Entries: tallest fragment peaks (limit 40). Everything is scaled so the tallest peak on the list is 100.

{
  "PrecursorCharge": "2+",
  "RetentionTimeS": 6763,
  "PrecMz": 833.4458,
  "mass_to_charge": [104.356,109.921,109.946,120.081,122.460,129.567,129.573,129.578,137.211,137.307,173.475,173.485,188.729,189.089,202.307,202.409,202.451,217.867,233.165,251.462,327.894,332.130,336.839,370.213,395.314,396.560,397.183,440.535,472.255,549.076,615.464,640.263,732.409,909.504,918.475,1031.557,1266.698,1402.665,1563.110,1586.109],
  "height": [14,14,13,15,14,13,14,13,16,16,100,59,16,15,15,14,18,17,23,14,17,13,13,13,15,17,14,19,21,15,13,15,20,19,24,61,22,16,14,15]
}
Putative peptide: LFSSTVLADLFPAER
How sure: 90%
Modified residues: none
Chemical formula: C77H120N18O23
Precursor mass error: -0.2 ppm
Bond coverage: 4 of 14
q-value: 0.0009
Source protein: Pancreas/duodenum homeobox protein 1 (DVU_1692, Q72BE4)
Protein positions: 9-23
Stretches of unproven order: L1-V6, A8-D9, L10-F11, P12-R15
Fragment assignments: 1031.557 -> y(9); 918.475 -> y(8); 233.165 -> a(2); 472.255 -> y(4); 732.409 -> y(6); 120.081 -> Imm-F

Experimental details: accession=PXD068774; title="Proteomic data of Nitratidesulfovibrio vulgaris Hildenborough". The sample comes from Nitratidesulfovibrio vulgaris str. Hildenborough. Sample details: strain: Hildenborough DSM 644; material: whole cell pellet; treatment: no sulfamethoxazole; dose: 0 µM; medium: hydrogen, acetate, sulfate; time: day 31, late stationary phase; extract: tryptic digest of crude extract. The proteins were cleaved with trypsin. Instrument: Orbitrap Fusion (fragmentation by HCD).